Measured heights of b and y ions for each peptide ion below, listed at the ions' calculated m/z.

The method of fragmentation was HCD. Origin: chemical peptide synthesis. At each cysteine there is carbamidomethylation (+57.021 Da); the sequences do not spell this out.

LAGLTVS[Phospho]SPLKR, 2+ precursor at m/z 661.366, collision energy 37
mz: 175.12 height: 410 ann: y_1
mz: 185.13 height: 400 ann: b_2
mz: 242.15 height: 999 ann: b_3
mz: 303.21 height: 50 ann: y_2
mz: 355.23 height: 50 ann: b_4
mz: 456.28 height: 40 ann: b_5
mz: 513.35 height: 320 ann: y_4
mz: 569.30 height: 40 ann: y_10++
mz: 600.38 height: 300 ann: y_5
mz: 604.82 height: 40 ann: y_11++
mz: 767.38 height: 110 ann: y_6
mz: 866.45 height: 30 ann: y_7
mz: 967.50 height: 70 ann: y_8

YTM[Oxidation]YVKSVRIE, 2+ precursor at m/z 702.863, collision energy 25
mz: 148.06 height: 111 ann: y_1
mz: 261.14 height: 55 ann: y_2
mz: 265.12 height: 83 ann: b_2
mz: 412.15 height: 305 ann: b_3
mz: 417.25 height: 166 ann: y_3
mz: 497.29 height: 28 ann: y_8++
mz: 516.31 height: 83 ann: y_4
mz: 570.81 height: 833 ann: y_9++
mz: 572.79 height: 361 ann: b_9++
mz: 575.22 height: 250 ann: b_4
mz: 603.35 height: 694 ann: y_5
mz: 621.33 height: 472 ann: y_10++
mz: 629.34 height: 333 ann: b_10++
mz: 674.29 height: 361 ann: b_5
mz: 731.44 height: 999 ann: y_6
mz: 802.38 height: 55 ann: b_6
mz: 830.51 height: 416 ann: y_7
mz: 988.48 height: 55 ann: b_8
mz: 993.57 height: 500 ann: y_8
mz: 1140.61 height: 111 ann: y_9

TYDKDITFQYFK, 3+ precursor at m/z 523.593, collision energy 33
mz: 147.11 height: 669 ann: y_1
mz: 265.12 height: 400 ann: b_2
mz: 293.16 height: 20 ann: y_4++
mz: 294.18 height: 849 ann: y_2
mz: 366.69 height: 140 ann: y_5++
mz: 368.68 height: 30 ann: b_6++
mz: 380.15 height: 110 ann: b_3
mz: 417.21 height: 40 ann: y_6++
mz: 419.20 height: 60 ann: b_7++
mz: 457.24 height: 969 ann: y_3
mz: 492.74 height: 10 ann: b_8++
mz: 508.24 height: 80 ann: b_4
mz: 585.30 height: 649 ann: y_4
mz: 595.32 height: 260 ann: y_9++
mz: 623.27 height: 519 ann: b_5
mz: 652.83 height: 360 ann: y_10++
mz: 732.37 height: 999 ann: y_5
mz: 734.36 height: 280 ann: y_11++
mz: 736.35 height: 330 ann: b_6
mz: 833.42 height: 629 ann: y_6
mz: 837.40 height: 150 ann: b_7
mz: 946.50 height: 190 ann: y_7
mz: 984.47 height: 20 ann: b_8
mz: 1061.53 height: 370 ann: y_8
mz: 1112.53 height: 20 ann: b_9
mz: 1189.63 height: 30 ann: y_9
mz: 1304.65 height: 10 ann: y_10

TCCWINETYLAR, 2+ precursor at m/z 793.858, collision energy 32
mz: 175.12 height: 150 ann: y_1
mz: 246.16 height: 120 ann: y_2
mz: 262.09 height: 440 ann: b_2
mz: 359.24 height: 100 ann: y_3
mz: 422.12 height: 320 ann: b_3
mz: 522.30 height: 110 ann: y_4
mz: 608.20 height: 70 ann: b_4
mz: 623.35 height: 270 ann: y_5
mz: 721.28 height: 10 ann: b_5
mz: 752.39 height: 200 ann: y_6
mz: 866.44 height: 999 ann: y_7
mz: 979.52 height: 719 ann: y_8
mz: 1165.60 height: 579 ann: y_9
mz: 1325.63 height: 579 ann: y_10

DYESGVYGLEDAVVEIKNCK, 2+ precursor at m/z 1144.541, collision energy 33
mz: 279.10 height: 579 ann: b_2
mz: 307.14 height: 340 ann: y_2
mz: 408.14 height: 370 ann: b_3
mz: 421.19 height: 669 ann: y_3
mz: 549.28 height: 999 ann: y_4
mz: 552.19 height: 170 ann: b_5
mz: 651.26 height: 559 ann: b_6
mz: 662.37 height: 839 ann: y_5
mz: 791.41 height: 839 ann: y_6
mz: 819.41 height: 170 ann: y_14++
mz: 871.35 height: 100 ann: b_8
mz: 890.48 height: 769 ann: y_7
mz: 989.54 height: 400 ann: y_8
mz: 1060.58 height: 140 ann: y_9
mz: 1175.61 height: 450 ann: y_10
mz: 1304.65 height: 400 ann: y_11
mz: 1474.76 height: 549 ann: y_13
mz: 1637.82 height: 340 ann: y_14

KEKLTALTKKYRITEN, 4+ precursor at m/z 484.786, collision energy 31
mz: 133.06 height: 999 ann: y_1
mz: 250.17 height: 30 ann: b_4++
mz: 258.14 height: 60 ann: b_2
mz: 262.10 height: 30 ann: y_2
mz: 300.69 height: 50 ann: b_5++
mz: 336.21 height: 40 ann: b_6++
mz: 363.15 height: 20 ann: y_3
mz: 381.25 height: 40 ann: b_10+++
mz: 386.24 height: 90 ann: b_3
mz: 392.75 height: 30 ann: b_7++
mz: 422.58 height: 40 ann: y_10+++
mz: 443.27 height: 90 ann: b_8++
mz: 446.26 height: 60 ann: y_11+++
mz: 462.25 height: 110 ann: y_7++
mz: 479.94 height: 40 ann: y_12+++
mz: 487.64 height: 70 ann: b_12+++
mz: 499.32 height: 80 ann: b_4
mz: 507.32 height: 50 ann: b_9++
mz: 517.63 height: 30 ann: y_13+++
mz: 526.30 height: 90 ann: y_8++
mz: 559.01 height: 120 ann: b_14+++
mz: 560.33 height: 50 ann: y_14+++
mz: 576.82 height: 250 ann: y_9++
mz: 600.37 height: 20 ann: b_5
mz: 602.03 height: 699 ann: b_15+++
mz: 603.35 height: 120 ann: y_15+++
mz: 632.34 height: 40 ann: y_5
mz: 633.36 height: 250 ann: y_10++
mz: 668.88 height: 260 ann: y_11++
mz: 671.41 height: 50 ann: b_6
mz: 719.41 height: 160 ann: y_12++
mz: 775.95 height: 40 ann: y_13++
mz: 784.49 height: 20 ann: b_7
mz: 795.40 height: 130 ann: y_6
mz: 885.54 height: 30 ann: b_8
mz: 923.49 height: 60 ann: y_7